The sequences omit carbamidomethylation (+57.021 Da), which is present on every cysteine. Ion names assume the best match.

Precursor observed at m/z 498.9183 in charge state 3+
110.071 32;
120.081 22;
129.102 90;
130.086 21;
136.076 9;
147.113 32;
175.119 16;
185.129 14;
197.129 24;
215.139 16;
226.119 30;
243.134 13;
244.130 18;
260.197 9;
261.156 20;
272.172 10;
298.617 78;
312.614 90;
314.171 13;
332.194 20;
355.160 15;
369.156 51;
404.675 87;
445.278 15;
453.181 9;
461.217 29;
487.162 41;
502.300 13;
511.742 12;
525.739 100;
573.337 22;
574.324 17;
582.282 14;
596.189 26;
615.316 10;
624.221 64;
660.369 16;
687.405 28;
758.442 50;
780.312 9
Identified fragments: 147.11 (y1), 261.16 (y2), 332.19 (y3), 445.28 (y4), 687.41 (y6), 596.19 (b4), 404.68 (b6++), 525.74 (b8++), 582.28 (b9++), 129.10 (y1-H2O), 130.09 (y1-NH3), 244.13 (y2-NH3)
Match: (+42.01)-KT(+79.97)DEIVKNLANK
Estimated confidence: 90%
Also possible: none close
Modifications: acetylation on the N-terminus and phosphorylation on T2 | Molecular formula: C61H108N17O24P | Mass error: -10.7 ppm | Cleavages seen: 6 of 11 | Residues whose order the peaks leave open: K1-E4, I5-V6, K7-N8

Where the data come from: The sample was sourced from Borreliella burgdorferi. The sample: run type: fraction series; strain: B31-5A4; extract: total proteome, high pH reversed-phase fractionation; fraction: fraction 13.